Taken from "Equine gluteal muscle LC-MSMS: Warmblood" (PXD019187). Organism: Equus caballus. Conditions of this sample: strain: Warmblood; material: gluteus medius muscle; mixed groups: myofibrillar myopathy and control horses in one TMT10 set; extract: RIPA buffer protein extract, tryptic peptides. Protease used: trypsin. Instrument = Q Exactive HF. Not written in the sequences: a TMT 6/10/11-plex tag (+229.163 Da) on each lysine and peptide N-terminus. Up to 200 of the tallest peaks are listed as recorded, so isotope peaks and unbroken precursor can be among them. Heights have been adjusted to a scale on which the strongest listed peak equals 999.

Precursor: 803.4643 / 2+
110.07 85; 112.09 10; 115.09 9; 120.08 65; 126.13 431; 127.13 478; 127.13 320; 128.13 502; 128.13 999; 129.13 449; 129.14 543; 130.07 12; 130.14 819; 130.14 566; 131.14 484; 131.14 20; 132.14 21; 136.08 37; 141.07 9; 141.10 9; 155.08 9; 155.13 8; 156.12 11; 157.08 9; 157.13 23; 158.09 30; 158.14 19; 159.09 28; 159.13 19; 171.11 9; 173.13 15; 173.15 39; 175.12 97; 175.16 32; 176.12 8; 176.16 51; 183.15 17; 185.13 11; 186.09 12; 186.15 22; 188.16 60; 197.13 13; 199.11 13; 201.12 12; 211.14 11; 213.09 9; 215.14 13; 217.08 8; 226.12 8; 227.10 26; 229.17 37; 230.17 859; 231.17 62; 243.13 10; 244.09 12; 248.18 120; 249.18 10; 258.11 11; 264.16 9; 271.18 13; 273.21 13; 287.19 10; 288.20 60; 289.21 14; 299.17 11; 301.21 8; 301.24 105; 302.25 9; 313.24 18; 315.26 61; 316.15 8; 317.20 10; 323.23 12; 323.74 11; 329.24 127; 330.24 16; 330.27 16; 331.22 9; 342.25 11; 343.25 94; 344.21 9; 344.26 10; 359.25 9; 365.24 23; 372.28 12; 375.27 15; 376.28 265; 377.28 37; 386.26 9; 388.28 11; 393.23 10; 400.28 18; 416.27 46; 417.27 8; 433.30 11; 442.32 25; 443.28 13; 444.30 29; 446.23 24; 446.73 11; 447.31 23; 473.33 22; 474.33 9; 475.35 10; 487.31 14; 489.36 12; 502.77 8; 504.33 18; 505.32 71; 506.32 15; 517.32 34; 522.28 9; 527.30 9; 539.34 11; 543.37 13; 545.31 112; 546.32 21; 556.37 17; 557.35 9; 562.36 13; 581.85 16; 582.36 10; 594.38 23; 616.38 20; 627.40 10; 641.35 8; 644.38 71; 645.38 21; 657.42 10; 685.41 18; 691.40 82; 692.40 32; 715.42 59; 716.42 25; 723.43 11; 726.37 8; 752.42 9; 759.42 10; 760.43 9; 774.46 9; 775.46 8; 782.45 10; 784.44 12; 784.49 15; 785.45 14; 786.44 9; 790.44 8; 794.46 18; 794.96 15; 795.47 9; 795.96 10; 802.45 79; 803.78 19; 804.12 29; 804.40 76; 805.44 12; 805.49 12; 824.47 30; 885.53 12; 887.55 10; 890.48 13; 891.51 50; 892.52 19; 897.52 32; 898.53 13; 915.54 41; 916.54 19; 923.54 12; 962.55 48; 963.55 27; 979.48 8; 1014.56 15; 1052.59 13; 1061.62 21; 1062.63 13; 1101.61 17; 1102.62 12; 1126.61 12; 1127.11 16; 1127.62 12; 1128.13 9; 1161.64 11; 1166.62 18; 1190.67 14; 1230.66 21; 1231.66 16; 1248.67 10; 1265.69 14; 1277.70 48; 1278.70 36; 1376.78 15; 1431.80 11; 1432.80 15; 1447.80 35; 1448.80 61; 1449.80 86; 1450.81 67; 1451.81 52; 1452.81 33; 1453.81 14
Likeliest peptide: VSEVASLWEK
Chance of being right: 99%
Mods: only the fixed ones | Elemental formula: C68[13C]8H122N14[15N]2O21 | Calculated mass: 1604.9180 Da | Explained intensity: 74% | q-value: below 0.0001 | Order taken from the database: S6-L7
Ion assignments:
ion	m/z
tag reporter	128.13
tag ion	230.17
tag reporter	130.14
tag reporter	130.14
tag reporter	129.14
tag reporter	128.13
tag reporter	131.14
tag reporter	127.13
tag reporter	129.13
tag reporter	126.13
tag reporter	127.13
y(1)	376.28
b(1)	329.24
b(3)	545.31
a(1)	301.24
y(3)	691.40
y(2)	505.32
b(4)	644.38
tag ion 13C	231.17
b(5)	715.42
y(5)	891.51
y(9)	1277.70
y(6)	962.55
b(2)	416.27
b(7)	915.54
y(1) 13C	377.28
y(9) 13C	1278.70
a(3)	517.32
b(7)-H2O	897.52
y(3) 13C	692.40
imm(W)	159.09
y(6) 13C	963.55
b(5) 13C	716.42
b(3) 13C	546.32
b(9)	1230.66
y(7)	1061.62
b(4) 13C	645.38
tag reporter 13C	132.14
a(4)	616.38
tag reporter	131.14
b(7) 13C	916.54
y(5) 13C	892.52
precursor-H2O++	794.46
b(8)	1101.61
b(1) 13C	330.24
b(9) 13C	1231.66
precursor-H2O++ 13C	794.96
y(2) 13C	506.32
y(2)-H2O	487.31
y(8)	1190.67
y(7) 13C	1062.63
b(7)-H2O 13C	898.53
b(6)-H2O	784.44
b(8) 13C	1102.62
a(2)	388.28
a(7)	887.55
precursor-H2O++ 13C3	795.96
y(1)-NH3	359.25
a(1) 13C	302.25
precursor-H2O++ 13C2	795.47
b(3)-H2O	527.30
int SEV	316.15
b(2) 13C	417.27